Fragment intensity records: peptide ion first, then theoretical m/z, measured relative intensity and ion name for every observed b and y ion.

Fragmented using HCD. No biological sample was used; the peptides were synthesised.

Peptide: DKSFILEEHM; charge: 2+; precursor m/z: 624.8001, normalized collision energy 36
150.06	4	y(1)
244.13	58	b(2)
287.12	100	y(2)
331.16	26	b(3)
416.16	32	y(3)
417.22	1	b(7)²⁺
478.23	10	b(4)
545.20	24	y(4)
550.27	5	b(9)²⁺
567.29	8	y(9)²⁺
591.31	8	b(5)
658.29	42	y(5)
704.40	2	b(6)
771.37	23	y(6)
833.44	2	b(7)
918.44	19	y(7)
962.48	3	b(8)
1005.47	34	y(8)
1099.54	1	b(9)

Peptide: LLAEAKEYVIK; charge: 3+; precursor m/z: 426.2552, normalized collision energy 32
147.11	100	y(1)
227.18	28	b(2)
260.20	51	y(2)
298.21	3	b(3)
359.27	12	y(3)
390.24	14	y(6)²⁺
425.76	47	y(7)²⁺
490.28	18	y(8)²⁺
522.33	27	y(4)
525.80	100	y(9)²⁺
582.34	35	y(10)²⁺
651.37	53	y(5)
755.43	2	b(7)
779.47	34	y(6)
850.50	59	y(7)
918.49	2	b(8)
979.55	27	y(8)
1017.56	3	b(9)
1050.58	7	y(9)

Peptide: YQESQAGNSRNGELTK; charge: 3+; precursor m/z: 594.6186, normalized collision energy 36
147.11	58	y(1)
248.16	72	y(2)
292.13	49	b(2)
361.24	30	y(3)
538.28	22	y(10)²⁺
573.80	56	y(11)²⁺
637.83	15	y(12)²⁺
661.35	5	y(6)
681.34	54	y(13)²⁺
745.86	100	y(14)²⁺
904.48	16	y(8)
1075.55	42	y(10)
1146.59	37	y(11)

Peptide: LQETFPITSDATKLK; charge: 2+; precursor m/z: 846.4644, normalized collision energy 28
147.11	3	y(1)
242.15	32	b(2)
260.20	2	y(2)
371.19	14	b(3)
388.29	2	y(3)
472.24	12	b(4)
489.34	2	y(4)
537.31	6	y(10)²⁺
560.38	5	y(5)
610.85	4	y(11)²⁺
619.31	10	b(5)
661.37	1	y(12)²⁺
675.40	2	y(6)
716.87	1	b(13)²⁺
725.89	7	y(13)²⁺
762.44	5	y(7)
773.41	1	b(14)²⁺
789.92	4	y(14)²⁺
829.45	4	b(7)
863.48	11	y(8)
976.57	4	y(9)
1073.62	100	y(10)
1220.69	17	y(11)
1321.74	14	y(12)
1450.78	19	y(13)

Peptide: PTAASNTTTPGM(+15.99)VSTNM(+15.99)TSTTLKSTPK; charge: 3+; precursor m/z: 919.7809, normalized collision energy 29
199.11	26	b(2)
244.17	54	y(2)
270.14	32	b(3)
341.18	37	b(4)
345.21	10	y(3)
428.21	14	b(5)
432.25	19	y(4)
542.26	17	b(6)
560.34	21	y(5)
605.82	12	y(11)²⁺
643.30	12	b(7)
673.42	11	y(6)
744.35	18	b(8)
756.88	18	y(14)²⁺
806.42	11	y(15)²⁺
845.40	62	b(9)
908.45	17	y(17)²⁺
956.97	100	y(18)²⁺
962.55	29	y(9)
1007.50	25	y(19)²⁺
1058.02	16	y(20)²⁺
1063.60	31	y(10)
1108.54	11	y(21)²⁺
1165.56	20	y(22)²⁺
1209.08	28	y(23)²⁺
1244.60	15	y(24)²⁺
1245.58	18	b(13)
1324.68	17	y(12)
1425.73	14	y(13)
1512.76	19	y(14)

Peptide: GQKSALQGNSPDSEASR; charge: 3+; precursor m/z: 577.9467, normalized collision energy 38
175.12	21	y(1)
186.09	17	b(2)
262.15	8	y(2)
333.19	22	y(3)
381.17	28	y(7)²⁺
462.23	12	y(4)
472.25	10	b(5)
549.26	70	y(5)
585.34	20	b(6)
664.29	46	y(6)
761.34	100	y(7)
848.37	23	y(8)
962.42	6	y(9)
1019.44	19	y(10)

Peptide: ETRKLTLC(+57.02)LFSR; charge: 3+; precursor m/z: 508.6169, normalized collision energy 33
175.12	13	y(1)
205.11	1	y(3)²⁺
231.10	1	b(2)
258.15	1	b(4)²⁺
261.66	2	y(4)²⁺
262.15	17	y(2)
314.69	5	b(5)²⁺
341.67	10	y(5)²⁺
365.22	4	b(6)²⁺
387.20	5	b(3)
398.21	3	y(6)²⁺
409.22	78	y(3)
421.76	5	b(7)²⁺
448.74	1	y(7)²⁺
501.77	5	b(8)²⁺
505.28	3	y(8)²⁺
515.29	10	b(4)
522.30	81	y(4)
558.32	2	b(9)²⁺
569.33	1	y(9)²⁺
628.38	10	b(5)
631.85	1	b(10)²⁺
647.38	3	y(10)²⁺
682.33	100	y(5)
697.90	3	y(11)²⁺
729.43	8	b(6)
795.42	21	y(6)
842.51	5	b(7)
896.47	7	y(7)
1002.54	1	b(8)
1009.55	1	y(8)
1115.62	1	b(9)

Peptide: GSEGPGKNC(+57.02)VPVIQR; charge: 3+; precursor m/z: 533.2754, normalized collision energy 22
145.06	2	b(2)
175.12	1	y(1)
274.10	1	b(3)
306.70	28	y(5)²⁺
331.12	2	b(4)
356.23	1	y(6)²⁺
364.17	1	b(8)²⁺
416.26	3	y(3)
444.19	12	b(9)²⁺
493.72	24	b(10)²⁺
515.33	2	y(4)
542.25	1	b(11)²⁺
612.38	100	y(5)
613.29	1	b(7)
634.35	8	y(11)²⁺
662.86	9	y(12)²⁺
711.45	1	y(6)
712.35	1	b(14)²⁺
727.38	2	y(13)²⁺
887.37	7	b(9)
986.44	9	b(10)